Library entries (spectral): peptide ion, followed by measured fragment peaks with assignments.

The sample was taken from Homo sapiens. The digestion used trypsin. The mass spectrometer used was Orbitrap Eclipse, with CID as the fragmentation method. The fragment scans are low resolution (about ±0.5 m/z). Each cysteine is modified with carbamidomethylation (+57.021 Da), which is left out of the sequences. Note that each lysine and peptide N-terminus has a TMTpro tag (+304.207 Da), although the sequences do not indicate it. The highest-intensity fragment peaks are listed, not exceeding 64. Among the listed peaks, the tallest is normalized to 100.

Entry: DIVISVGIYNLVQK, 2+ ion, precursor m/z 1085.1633
MZ=420.2|INT=41 "b1+"
MZ=451.3|INT=30 "y1+"
MZ=579.4|INT=45 "y2+"
MZ=632.5|INT=53 "b3+"
MZ=678.5|INT=43 "y3+"
MZ=745.5|INT=100 "b4+"
MZ=746.5|INT=53 "b4+ iso1"
MZ=832.5|INT=39 "b5+"
MZ=905.3|INT=42
MZ=912.9|INT=31
MZ=913.6|INT=84 "b6-H2O+"
MZ=914.6|INT=51 "b6-H2O+ iso1"
MZ=931.7|INT=44 "b6+"
MZ=932.6|INT=31 "b6+ iso1"
MZ=934.4|INT=47
MZ=970.6|INT=31 "b7-H2O+"
MZ=977.8|INT=29
MZ=988.8|INT=47
MZ=989.7|INT=31
MZ=992.4|INT=41
MZ=1011.3|INT=37
MZ=1012.2|INT=34
MZ=1015.8|INT=68
MZ=1017.5|INT=30
MZ=1025.2|INT=50
MZ=1032.8|INT=42
MZ=1044.6|INT=40
MZ=1048.7|INT=47
MZ=1049.7|INT=44
MZ=1050.7|INT=52 "y6-H2O+"
MZ=1053.4|INT=29
MZ=1054.6|INT=54
MZ=1055.3|INT=62
MZ=1057.5|INT=30
MZ=1059.4|INT=52
MZ=1060.4|INT=43
MZ=1064.3|INT=95
MZ=1067.5|INT=58
MZ=1068.5|INT=43
MZ=1069.7|INT=56
MZ=1101.7|INT=34 "b8+"
MZ=1122.1|INT=33
MZ=1125.5|INT=53
MZ=1131.6|INT=33
MZ=1181.7|INT=33 "y7+"
MZ=1195.2|INT=44
MZ=1196.0|INT=35
MZ=1219.2|INT=41
MZ=1238.8|INT=89 "y8+"
MZ=1239.7|INT=72 "y8+ iso1"
MZ=1240.7|INT=30
MZ=1262.5|INT=32
MZ=1264.5|INT=51
MZ=1281.5|INT=33
MZ=1314.7|INT=30
MZ=1345.2|INT=31
MZ=1370.2|INT=32
MZ=1393.5|INT=37
MZ=1424.9|INT=74 "y10+"
MZ=1425.8|INT=76 "y10+ iso1"
MZ=1433.1|INT=41
MZ=1457.1|INT=69
MZ=1492.9|INT=44
MZ=1538.8|INT=30
Assignment confidence: 99%

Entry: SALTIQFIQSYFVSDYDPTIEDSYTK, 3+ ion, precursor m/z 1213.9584
MZ=451.3|INT=18 "y1+"
MZ=533.5|INT=22 "b7++"
MZ=552.4|INT=25 "y2+"
MZ=576.4|INT=12 "b3+"
MZ=590.0|INT=40 "b8++"
MZ=677.4|INT=13 "b4+"
MZ=679.6|INT=51 "y9++"
MZ=688.5|INT=31
MZ=697.5|INT=23 "y3-H2O+ or b10++"
MZ=770.1|INT=71
MZ=790.5|INT=36 "b5+"
MZ=802.6|INT=22 "y4+"
MZ=818.7|INT=18 "y11++"
MZ=852.6|INT=77 "b12++"
MZ=902.1|INT=87 "b13++"
MZ=917.5|INT=36 "y5+"
MZ=918.5|INT=42 "b6+"
MZ=919.6|INT=50 "y13++"
MZ=920.6|INT=12
MZ=921.4|INT=12
MZ=924.5|INT=44
MZ=945.7|INT=20 "b14++"
MZ=969.2|INT=13 "y14++"
MZ=1025.6|INT=14
MZ=1042.7|INT=18 "y15++"
MZ=1046.5|INT=100 "y6+"
MZ=1047.5|INT=36 "y6+ iso1"
MZ=1065.6|INT=26 "b7+"
MZ=1066.7|INT=13 "b7+ iso1"
MZ=1084.8|INT=28 "b16++"
MZ=1101.9|INT=12
MZ=1149.3|INT=27
MZ=1159.6|INT=19 "y7+"
MZ=1167.7|INT=16 "y17++"
MZ=1178.7|INT=52 "b8+"
MZ=1179.7|INT=24 "b8+ iso1"
MZ=1243.3|INT=21
MZ=1288.9|INT=75
MZ=1289.8|INT=14
MZ=1297.8|INT=15 "b20++"
MZ=1306.8|INT=36 "b9+"
MZ=1307.8|INT=18 "b9+ iso1"
MZ=1308.8|INT=26
MZ=1350.1|INT=13
MZ=1350.8|INT=16
MZ=1357.7|INT=87 "y9+"
MZ=1358.8|INT=68 "y9+ iso1"
MZ=1359.8|INT=37
MZ=1393.8|INT=16 "b10+"
MZ=1472.7|INT=81 "y10+"
MZ=1473.7|INT=43 "y10+ iso1"
MZ=1538.8|INT=15 "b11-H2O+"
MZ=1556.9|INT=26 "b11+"
MZ=1557.8|INT=16 "b11+ iso1"
MZ=1596.0|INT=16
MZ=1635.8|INT=20 "y11+"
MZ=1636.8|INT=20 "y11+ iso1"
MZ=1704.0|INT=18 "b12+"
MZ=1705.0|INT=13 "b12+ iso1"
MZ=1750.8|INT=16 "y12+"
MZ=1803.0|INT=40 "b13+"
MZ=1804.0|INT=35 "b13+ iso1"
MZ=1837.9|INT=38 "y13+"
MZ=1838.9|INT=33 "y13+ iso1"
Assignment confidence: 99%

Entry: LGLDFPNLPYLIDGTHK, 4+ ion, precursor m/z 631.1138
MZ=425.9|INT=3
MZ=431.2|INT=4
MZ=450.1|INT=24 "y9+++"
MZ=451.3|INT=6
MZ=474.3|INT=3
MZ=487.8|INT=6
MZ=517.4|INT=2
MZ=522.1|INT=3
MZ=523.1|INT=4
MZ=524.3|INT=3
MZ=531.5|INT=15 "b7++"
MZ=532.4|INT=4
MZ=544.5|INT=3
MZ=552.5|INT=8
MZ=553.9|INT=7
MZ=558.2|INT=61 "y12+++"
MZ=559.5|INT=2
MZ=560.3|INT=2 "a3+"
MZ=565.5|INT=2
MZ=574.0|INT=4
MZ=578.7|INT=2
MZ=587.2|INT=3
MZ=588.0|INT=53 "b8++"
MZ=589.0|INT=6
MZ=593.1|INT=2
MZ=595.1|INT=2
MZ=601.6|INT=3
MZ=602.4|INT=3
MZ=603.4|INT=4
MZ=604.7|INT=2
MZ=605.6|INT=2
MZ=607.3|INT=10 "y13+++"
MZ=608.6|INT=2
MZ=613.2|INT=7
MZ=614.3|INT=3
MZ=615.4|INT=4
MZ=616.6|INT=3
MZ=618.6|INT=7
MZ=619.4|INT=3
MZ=620.7|INT=5
MZ=622.2|INT=5
MZ=660.8|INT=4
MZ=665.6|INT=2
MZ=674.6|INT=100 "y9++"
MZ=675.5|INT=14
MZ=676.6|INT=2
MZ=700.5|INT=3
MZ=703.5|INT=11 "b4+"
MZ=704.4|INT=3 "b4+ iso1"
MZ=727.7|INT=2
MZ=731.1|INT=5 "y10++"
MZ=752.9|INT=3
MZ=775.5|INT=2
MZ=788.1|INT=9 "y11++"
MZ=789.3|INT=2
MZ=828.3|INT=7
MZ=836.7|INT=19 "y12++"
MZ=837.6|INT=3
MZ=850.5|INT=23 "b5+"
MZ=851.5|INT=9 "b5+ iso1"
MZ=1061.6|INT=3 "b7+"
MZ=1062.6|INT=2 "b7+ iso1"
MZ=1174.7|INT=4 "b8+"
MZ=1175.7|INT=2 "b8+ iso1"
Assignment confidence: 99%

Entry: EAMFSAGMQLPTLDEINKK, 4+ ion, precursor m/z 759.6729
MZ=451.3|INT=18 "y1+"
MZ=452.3|INT=4 "y1+ iso1"
MZ=499.6|INT=14 "y3++ or b7++"
MZ=500.3|INT=5
MZ=508.1|INT=4
MZ=522.4|INT=5
MZ=556.1|INT=20 "y4++ or y9+++"
MZ=564.5|INT=5
MZ=565.4|INT=14 "b8++"
MZ=573.9|INT=4
MZ=593.8|INT=5
MZ=623.5|INT=5
MZ=629.4|INT=8
MZ=633.4|INT=5
MZ=636.4|INT=6
MZ=643.6|INT=3
MZ=646.5|INT=4
MZ=653.4|INT=4
MZ=662.6|INT=4
MZ=678.1|INT=13 "y6++"
MZ=686.0|INT=59 "b10++"
MZ=686.9|INT=11
MZ=693.6|INT=5
MZ=697.9|INT=4
MZ=699.2|INT=5
MZ=700.0|INT=6
MZ=701.5|INT=7
MZ=708.7|INT=4
MZ=719.6|INT=5
MZ=723.6|INT=4
MZ=731.4|INT=8
MZ=732.4|INT=4
MZ=734.7|INT=3
MZ=738.6|INT=8
MZ=742.0|INT=6
MZ=743.0|INT=5
MZ=744.0|INT=3
MZ=746.2|INT=5
MZ=750.7|INT=4
MZ=783.4|INT=4 "b4+"
MZ=795.6|INT=5
MZ=813.2|INT=6
MZ=822.6|INT=7
MZ=824.5|INT=5
MZ=825.1|INT=4
MZ=832.8|INT=12
MZ=833.7|INT=100 "y9++"
MZ=834.6|INT=17
MZ=856.5|INT=4
MZ=862.6|INT=15
MZ=863.3|INT=6
MZ=878.6|INT=6
MZ=889.9|INT=10 "y10++ or b14-H2O++"
MZ=890.6|INT=7
MZ=905.2|INT=5
MZ=913.8|INT=9
MZ=914.5|INT=5
MZ=954.0|INT=5
MZ=954.6|INT=7
MZ=998.6|INT=5 "b7+"
MZ=1059.3|INT=4
MZ=1060.6|INT=3
MZ=1061.7|INT=4
MZ=1370.7|INT=4 "b10+"
Assignment confidence: 99%